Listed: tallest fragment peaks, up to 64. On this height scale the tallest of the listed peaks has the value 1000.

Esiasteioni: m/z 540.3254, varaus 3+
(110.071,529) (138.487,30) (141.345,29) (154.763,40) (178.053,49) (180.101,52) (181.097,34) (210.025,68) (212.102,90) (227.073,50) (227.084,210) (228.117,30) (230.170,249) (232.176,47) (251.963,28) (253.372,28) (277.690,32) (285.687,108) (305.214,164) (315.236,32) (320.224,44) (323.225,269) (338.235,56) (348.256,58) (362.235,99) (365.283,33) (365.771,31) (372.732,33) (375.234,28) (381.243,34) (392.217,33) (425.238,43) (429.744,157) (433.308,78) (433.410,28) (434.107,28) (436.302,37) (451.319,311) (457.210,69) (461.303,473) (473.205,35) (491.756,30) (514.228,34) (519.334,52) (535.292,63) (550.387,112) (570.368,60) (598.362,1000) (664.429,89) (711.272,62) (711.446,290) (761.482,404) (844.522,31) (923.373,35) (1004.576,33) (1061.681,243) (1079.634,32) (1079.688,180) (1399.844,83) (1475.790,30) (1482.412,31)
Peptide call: [TMTpro]-GVHLM[Oxidation]PNVK[TMTpro]
Match confidence: 99%
Not ruled out: none
Mods: a TMTpro tag on the N-terminus, oxidation on M5 and a TMTpro tag on K9
Molecular formula: C60[13C]14H125N15[15N]4O18S
Error: +1.4 ppm
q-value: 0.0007
Measured neutral mass: 1617.954 Da
Order not fixed by the main ion series: none
Fragment assignments:
b3 598.362
Imm-H 110.071
b2 461.303
y4 761.482
y1 451.319
b4 711.446
intact tag 305.214
b5(2+) 429.744
y2 550.387
b1 362.235
PN internal 212.102
y3 664.429
a2 433.308
b7(2+) 535.292
a3 570.368
y4(2+) 381.243
y4-NH3(2+) 372.732
y6-NH3 1004.576
y5-CH4SO 844.522

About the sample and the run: Digest: trypsin. Source instrument: Orbitrap Exploris 480. Fragments with a clear isotope pattern were recalculated as singly charged ions.